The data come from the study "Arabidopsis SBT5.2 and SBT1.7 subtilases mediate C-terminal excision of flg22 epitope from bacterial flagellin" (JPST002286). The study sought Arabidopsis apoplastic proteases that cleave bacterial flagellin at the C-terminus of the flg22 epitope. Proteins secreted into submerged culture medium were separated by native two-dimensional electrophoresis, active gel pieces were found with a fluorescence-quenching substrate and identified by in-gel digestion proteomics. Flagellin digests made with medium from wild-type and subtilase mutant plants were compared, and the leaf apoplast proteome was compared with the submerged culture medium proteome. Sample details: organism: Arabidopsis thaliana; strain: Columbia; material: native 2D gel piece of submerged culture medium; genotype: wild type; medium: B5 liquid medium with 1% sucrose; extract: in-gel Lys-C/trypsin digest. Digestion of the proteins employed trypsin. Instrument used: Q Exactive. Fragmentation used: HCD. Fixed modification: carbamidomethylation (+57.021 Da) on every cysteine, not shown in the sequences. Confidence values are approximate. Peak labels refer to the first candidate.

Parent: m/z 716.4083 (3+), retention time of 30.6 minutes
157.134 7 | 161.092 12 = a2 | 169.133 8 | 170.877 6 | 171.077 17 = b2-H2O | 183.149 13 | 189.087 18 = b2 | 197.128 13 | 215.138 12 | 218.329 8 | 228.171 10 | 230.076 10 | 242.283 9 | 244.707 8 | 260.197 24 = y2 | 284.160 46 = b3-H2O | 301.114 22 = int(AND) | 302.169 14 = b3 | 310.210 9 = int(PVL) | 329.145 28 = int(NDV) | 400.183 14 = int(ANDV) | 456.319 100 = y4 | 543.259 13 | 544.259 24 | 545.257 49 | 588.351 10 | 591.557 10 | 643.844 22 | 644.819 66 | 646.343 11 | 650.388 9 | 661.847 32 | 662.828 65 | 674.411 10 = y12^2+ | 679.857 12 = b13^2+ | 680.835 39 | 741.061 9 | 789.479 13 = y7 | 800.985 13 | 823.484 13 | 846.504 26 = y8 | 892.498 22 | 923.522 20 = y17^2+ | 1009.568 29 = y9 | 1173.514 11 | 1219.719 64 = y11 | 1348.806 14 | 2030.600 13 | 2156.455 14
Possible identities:
#1 STLANDVVKPIYGSFVPVLK | high, 90%
Theoretical neutral mass: 2146.2038 Da
Precursor error: -0.3 ppm
Matched intensity: 46%
Observed mass: 2146.203 Da
Order not shown by the fragments: S1-T2, A4-V8, P10-I11, S14-V16, P17-V18, L19-K20